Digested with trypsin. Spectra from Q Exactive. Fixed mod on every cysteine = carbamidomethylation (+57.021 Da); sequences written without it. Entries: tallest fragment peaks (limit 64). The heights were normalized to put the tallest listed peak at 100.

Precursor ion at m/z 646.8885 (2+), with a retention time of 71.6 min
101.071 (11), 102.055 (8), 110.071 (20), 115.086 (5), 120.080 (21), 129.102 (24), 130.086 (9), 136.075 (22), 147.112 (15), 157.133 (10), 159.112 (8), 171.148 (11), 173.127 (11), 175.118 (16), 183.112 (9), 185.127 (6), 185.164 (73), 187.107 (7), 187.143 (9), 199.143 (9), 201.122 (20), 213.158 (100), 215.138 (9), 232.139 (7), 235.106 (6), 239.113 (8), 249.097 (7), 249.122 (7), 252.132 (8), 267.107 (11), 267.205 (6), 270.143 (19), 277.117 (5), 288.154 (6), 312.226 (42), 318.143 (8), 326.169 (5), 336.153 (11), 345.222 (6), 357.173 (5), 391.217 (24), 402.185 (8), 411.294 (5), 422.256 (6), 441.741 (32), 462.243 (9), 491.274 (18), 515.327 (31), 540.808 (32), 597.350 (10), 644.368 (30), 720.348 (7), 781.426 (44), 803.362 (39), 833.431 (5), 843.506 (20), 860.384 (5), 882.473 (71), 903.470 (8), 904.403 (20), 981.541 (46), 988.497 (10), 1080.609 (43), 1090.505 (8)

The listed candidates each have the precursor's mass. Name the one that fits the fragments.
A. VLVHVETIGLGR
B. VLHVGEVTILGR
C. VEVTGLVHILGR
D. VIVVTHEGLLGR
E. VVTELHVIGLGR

D

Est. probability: 0.99
Fragment ions:
  102.055 immonium E
  110.071 immonium H
  171.148 internal VV-CO
  175.118 y1
  185.164 a2
  199.143 internal VV
  213.158 b2
  232.139 y2
  239.113 internal TH
  249.097 internal HE-H2O
  267.107 internal HE
  312.226 b3
  345.222 y3
  391.217 y7²⁺
  411.294 b4
  441.741 y8²⁺
  491.274 y9²⁺
  515.327 y5
  540.808 y10²⁺
  597.350 y11²⁺
  644.368 y6
  781.426 y7
  882.473 y8
  981.541 y9
  1080.609 y10
Likely also present: LSSVTPEDWTR, 2+, precursor 645.82. Ions: b2 201.122, b3 288.154, y3 462.243, y6 803.362, y9 1090.505